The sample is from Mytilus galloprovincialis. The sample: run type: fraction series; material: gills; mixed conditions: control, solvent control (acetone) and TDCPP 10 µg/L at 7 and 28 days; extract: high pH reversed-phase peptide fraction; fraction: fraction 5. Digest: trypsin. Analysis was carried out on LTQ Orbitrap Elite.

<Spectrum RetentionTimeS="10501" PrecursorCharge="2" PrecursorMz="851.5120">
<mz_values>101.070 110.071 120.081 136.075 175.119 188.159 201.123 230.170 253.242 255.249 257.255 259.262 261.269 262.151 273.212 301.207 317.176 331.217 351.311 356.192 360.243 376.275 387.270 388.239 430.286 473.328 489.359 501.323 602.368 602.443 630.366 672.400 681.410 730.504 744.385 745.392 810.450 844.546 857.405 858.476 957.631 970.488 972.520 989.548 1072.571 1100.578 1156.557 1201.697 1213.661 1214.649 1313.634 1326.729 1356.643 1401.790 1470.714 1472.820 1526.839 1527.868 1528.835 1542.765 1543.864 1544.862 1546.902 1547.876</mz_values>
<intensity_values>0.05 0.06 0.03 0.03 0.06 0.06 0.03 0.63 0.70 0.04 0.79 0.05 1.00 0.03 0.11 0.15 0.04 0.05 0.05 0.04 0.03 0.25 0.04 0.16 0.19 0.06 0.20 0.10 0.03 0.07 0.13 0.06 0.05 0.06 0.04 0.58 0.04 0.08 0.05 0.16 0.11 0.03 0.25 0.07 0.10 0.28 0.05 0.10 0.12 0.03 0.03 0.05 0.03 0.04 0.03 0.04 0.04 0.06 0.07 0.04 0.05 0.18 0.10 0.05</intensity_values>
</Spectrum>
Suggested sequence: [TMT6plex]-ASLEDLNQLLK[TMT6plex] (99%)
PTMs: a TMT 6/10/11-plex tag on the N-terminus and a TMT 6/10/11-plex tag on K11 | Elemental formula: C70[13C]8H134N16[15N]2O23 | Calculated monoisotopic mass: 1701.0078 Da | Mass error: +0.9 ppm | Share of listed intensity explained: 45% | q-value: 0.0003 | Protein match: Sperm-associated antigen 1 (MGAL_10B075671, A0A8B6DFC3) | Location: 832-842 | Species: Mytilus galloprovincialis | Order taken from the database: none
Labelled peaks:
230.170 tag ion
745.392 b5
1100.578 b8
972.520 b7
376.275 y1
489.359 y2
388.239 b2
858.476 b6
301.207 b1
630.366 b4
1213.661 b9
273.212 a1
957.631 y6
501.323 b3
1201.697 y8
844.546 y5
602.443 y3
473.328 a3
730.504 y4
101.070 immonium Q
356.192 internal-LNQ
360.243 a2
602.368 a4
Looks chimeric with: [TMT6plex]-TVPPGEQQLTDWLTEHVESR/3 at m/z 851.10, with y1 175.119, y2 262.151, b2 430.286, b5 681.410, b6 810.450, y7 857.405, y8 970.488